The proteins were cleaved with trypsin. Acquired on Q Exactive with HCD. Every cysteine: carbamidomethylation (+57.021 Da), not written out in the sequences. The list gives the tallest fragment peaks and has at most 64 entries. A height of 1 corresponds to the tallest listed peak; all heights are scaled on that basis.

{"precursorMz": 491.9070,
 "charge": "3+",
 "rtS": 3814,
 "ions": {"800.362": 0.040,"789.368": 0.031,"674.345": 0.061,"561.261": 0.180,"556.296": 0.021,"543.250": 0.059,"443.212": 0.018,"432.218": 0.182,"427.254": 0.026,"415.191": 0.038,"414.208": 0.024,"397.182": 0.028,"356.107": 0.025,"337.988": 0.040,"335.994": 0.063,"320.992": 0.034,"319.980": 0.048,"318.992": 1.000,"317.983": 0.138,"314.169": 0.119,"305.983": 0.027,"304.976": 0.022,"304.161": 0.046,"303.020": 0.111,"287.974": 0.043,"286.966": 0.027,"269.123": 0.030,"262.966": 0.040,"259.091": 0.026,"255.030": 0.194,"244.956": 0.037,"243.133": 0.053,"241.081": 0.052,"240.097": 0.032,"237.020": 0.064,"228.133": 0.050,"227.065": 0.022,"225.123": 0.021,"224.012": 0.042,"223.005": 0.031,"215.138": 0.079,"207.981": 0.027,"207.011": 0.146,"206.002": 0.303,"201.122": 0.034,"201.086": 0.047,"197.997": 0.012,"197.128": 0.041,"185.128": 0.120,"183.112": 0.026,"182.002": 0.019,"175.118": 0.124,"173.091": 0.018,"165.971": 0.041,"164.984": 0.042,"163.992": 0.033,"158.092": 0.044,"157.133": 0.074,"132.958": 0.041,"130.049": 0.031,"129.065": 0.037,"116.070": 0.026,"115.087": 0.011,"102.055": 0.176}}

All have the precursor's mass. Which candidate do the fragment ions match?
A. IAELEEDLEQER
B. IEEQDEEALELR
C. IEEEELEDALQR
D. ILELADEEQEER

A fits best.

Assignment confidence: near certain, 99%
Interpreted peaks: 175.118 -> y1, 304.161 -> y2, 432.218 -> y3, 561.261 -> y4, 674.345 -> y5, 789.368 -> y6, 185.128 -> b2, 314.169 -> b3, 427.254 -> b4, 556.296 -> b5, 800.362 -> b7, 158.092 -> y1-17, 414.208 -> y3-18, 415.191 -> y3-17, 543.250 -> y4-18, 157.133 -> a2, 443.212 -> int(AELE), 102.055 -> immonium E